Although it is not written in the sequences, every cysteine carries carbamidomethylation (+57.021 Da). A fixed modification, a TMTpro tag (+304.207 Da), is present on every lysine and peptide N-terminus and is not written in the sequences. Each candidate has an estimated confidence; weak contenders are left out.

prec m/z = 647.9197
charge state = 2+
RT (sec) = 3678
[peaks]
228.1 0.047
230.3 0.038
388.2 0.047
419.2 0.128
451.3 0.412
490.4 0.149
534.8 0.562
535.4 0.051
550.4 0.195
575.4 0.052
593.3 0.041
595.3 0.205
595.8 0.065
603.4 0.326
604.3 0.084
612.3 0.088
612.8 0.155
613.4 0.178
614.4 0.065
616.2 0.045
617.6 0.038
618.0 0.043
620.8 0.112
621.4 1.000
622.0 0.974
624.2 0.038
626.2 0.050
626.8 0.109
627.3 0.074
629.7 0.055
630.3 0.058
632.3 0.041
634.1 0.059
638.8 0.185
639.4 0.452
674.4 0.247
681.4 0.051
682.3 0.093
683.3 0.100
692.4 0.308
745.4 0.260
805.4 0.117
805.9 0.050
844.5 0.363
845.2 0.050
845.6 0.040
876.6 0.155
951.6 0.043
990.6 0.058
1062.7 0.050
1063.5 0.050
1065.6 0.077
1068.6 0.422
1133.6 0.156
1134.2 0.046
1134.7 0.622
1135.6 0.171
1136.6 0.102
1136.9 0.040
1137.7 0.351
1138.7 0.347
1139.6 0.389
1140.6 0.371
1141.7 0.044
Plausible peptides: {"NALAAVK": 0.99}
Calculated mass: 1293.8266 Da; Explained intensity: 37%; Observed mass: 1293.825 Da
Interpreted peaks:
621.4 → y3
639.4 → precursor-18^2
451.3 → y1
844.5 → b6
603.4 → b3
692.4 → y4
745.4 → b5
674.4 → b4
550.4 → y2
876.6 → y6
490.4 → b2
419.2 → b1
805.4 → y5
604.3 → b3+i
575.4 → a3

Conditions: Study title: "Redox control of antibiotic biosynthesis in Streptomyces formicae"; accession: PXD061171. Sample source (organism): Streptomyces formicae. Experimental condition: material: whole-cell biomass; medium: SFM agar; time: 5 days growth. The protease here was trypsin. How were the spectra acquired? On Orbitrap Eclipse, using CID. Expect fragment mass errors of up to 0.5 m/z.